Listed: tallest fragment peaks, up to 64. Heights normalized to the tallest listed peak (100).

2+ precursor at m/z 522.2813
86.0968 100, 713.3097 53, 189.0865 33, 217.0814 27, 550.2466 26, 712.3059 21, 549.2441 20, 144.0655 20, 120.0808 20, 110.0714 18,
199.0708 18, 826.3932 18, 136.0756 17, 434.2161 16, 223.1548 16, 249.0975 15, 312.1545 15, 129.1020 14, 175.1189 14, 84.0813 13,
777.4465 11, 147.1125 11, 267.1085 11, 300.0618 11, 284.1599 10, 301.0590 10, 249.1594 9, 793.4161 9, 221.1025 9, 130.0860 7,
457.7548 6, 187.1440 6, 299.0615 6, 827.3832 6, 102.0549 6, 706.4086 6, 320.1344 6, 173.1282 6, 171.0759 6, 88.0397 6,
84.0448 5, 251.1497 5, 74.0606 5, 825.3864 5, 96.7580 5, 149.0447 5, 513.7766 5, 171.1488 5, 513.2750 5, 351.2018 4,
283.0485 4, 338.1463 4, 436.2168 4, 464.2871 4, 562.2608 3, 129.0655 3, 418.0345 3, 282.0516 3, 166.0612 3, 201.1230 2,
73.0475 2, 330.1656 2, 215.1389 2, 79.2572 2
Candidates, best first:
#1 EHALEIGFK | high, 99%
Molecular formula: C48H74N12O14; Intensity explained: 37%; Bonds covered: 6 of 8; Residues the ladder does not order: L4-E5, G7-F8
Ion assignments:
ion	m/z
imm. E-H2O	84.04
imm. K-NH3	84.08
imm. L/I	86.10
a1	102.05
imm. H	110.07
imm. F	120.08
y1-H2O	129.10
y1-NH3	130.09
y1	147.11
b2-H2O	249.10
b2	267.11
b3-H2O	320.13
b3	338.15
y3	351.20
y8(2+)	457.75
y4	464.29
precursor-H2O(2+)	513.28
precursor-H2O(2+) M+1	513.78
b5-H2O	562.26
y6	706.41
y7	777.45
Likely also present: DTLYDC[Carbamidomethyl]VR (2+, m/z 521.24): y1 175.12, b2 217.08, b3 330.17, y3 434.22, y4 549.24, y5 712.31, y6 825.39

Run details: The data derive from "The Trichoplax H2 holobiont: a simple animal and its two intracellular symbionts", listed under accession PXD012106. The sample analysed here came from Trichoplax sp. H2. Recorded for this sample: material: whole animals. Digestion: trypsin. Spectra from Q Exactive, fragmentation method HCD.